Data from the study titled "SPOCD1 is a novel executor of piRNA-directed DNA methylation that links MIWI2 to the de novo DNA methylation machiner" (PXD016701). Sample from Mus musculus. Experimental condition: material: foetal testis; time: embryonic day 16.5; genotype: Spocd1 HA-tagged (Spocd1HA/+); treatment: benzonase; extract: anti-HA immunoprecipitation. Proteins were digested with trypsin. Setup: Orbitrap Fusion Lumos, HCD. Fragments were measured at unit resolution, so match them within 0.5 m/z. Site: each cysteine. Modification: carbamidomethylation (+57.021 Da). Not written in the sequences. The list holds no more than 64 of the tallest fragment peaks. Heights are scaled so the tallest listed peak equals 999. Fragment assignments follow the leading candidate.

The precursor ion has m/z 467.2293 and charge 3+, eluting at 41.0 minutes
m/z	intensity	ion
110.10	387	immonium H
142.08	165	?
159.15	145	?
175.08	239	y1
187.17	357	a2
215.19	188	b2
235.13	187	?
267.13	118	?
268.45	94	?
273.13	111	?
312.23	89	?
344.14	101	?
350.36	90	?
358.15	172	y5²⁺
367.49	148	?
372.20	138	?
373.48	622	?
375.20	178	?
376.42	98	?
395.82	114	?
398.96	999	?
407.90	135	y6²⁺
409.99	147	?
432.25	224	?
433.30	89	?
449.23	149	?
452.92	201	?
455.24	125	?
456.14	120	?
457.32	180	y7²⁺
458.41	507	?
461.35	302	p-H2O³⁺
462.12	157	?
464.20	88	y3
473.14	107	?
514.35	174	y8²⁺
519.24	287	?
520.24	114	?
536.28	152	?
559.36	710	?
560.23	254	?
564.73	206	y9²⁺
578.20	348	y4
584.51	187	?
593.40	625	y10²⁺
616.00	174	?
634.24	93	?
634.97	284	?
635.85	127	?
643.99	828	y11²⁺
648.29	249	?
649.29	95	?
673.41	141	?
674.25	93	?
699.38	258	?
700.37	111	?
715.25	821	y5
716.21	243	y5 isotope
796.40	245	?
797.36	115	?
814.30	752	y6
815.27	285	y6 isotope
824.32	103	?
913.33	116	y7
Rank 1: ITGTNVVHNCER
Match probability: 0.99
Other possibilities: none found
Modified residues: only the fixed ones | Molecular formula: C56H94N20O20S | Monoisotopic mass: 1398.6674 Da | Precursor mass error: -0.9 ppm | Matched intensity: 42% | Backbone bonds with an ion: 10 of 11 | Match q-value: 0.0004